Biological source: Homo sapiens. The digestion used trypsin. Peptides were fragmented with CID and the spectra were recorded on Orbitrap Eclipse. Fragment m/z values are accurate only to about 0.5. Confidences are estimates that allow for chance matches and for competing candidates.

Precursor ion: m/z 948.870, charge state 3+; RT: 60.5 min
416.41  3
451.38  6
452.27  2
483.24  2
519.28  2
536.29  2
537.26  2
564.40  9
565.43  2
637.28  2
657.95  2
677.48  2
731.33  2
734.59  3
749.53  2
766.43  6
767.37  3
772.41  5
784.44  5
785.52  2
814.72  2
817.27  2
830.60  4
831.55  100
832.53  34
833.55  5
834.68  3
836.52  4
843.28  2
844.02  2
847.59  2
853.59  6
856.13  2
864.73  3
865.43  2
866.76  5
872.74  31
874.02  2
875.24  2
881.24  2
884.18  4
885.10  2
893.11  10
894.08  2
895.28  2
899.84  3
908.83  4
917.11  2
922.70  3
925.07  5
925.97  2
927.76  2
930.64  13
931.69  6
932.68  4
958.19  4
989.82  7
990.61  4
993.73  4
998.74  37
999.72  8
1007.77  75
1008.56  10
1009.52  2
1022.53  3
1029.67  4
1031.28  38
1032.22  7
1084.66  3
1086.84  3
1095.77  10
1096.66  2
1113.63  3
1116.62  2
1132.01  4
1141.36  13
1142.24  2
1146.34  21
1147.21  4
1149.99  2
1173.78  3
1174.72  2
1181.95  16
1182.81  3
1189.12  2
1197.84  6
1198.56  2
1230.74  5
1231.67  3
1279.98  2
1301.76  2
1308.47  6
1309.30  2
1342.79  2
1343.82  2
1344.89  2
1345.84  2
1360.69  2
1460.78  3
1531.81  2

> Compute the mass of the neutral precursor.
Taking the proton mass 1.00728 off the m/z and then multiplying by 3 gives 2843.588 Da.

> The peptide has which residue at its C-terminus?
K (lysine).

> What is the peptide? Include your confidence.
1) TQGPVATEPDK(tmtpro)DQGSVVPGLLK(tmtpro) (high)

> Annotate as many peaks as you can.
451.38	y1
452.27	y1 isotope
536.29	b6-18
564.40	y2
565.43	y2 isotope
734.59	y4
766.43	b8-18
772.41	b12^2
784.44	b8
785.52	b8 isotope
831.55	y5
832.53	y5 isotope
836.52	b13^2
872.74	y20^3
925.07	y12^2
930.64	y6
931.69	y6 isotope
958.19	b16^2
998.74	b17-18^2
1007.77	b17^2
1029.67	y7
1031.28	y14^2
1084.66	b19^2
1095.77	y15^2
1141.36	b20^2
1146.34	y16^2
1173.78	y9
1174.72	y9 isotope
1181.95	y17^2
1197.84	b21^2
1308.47	y20^2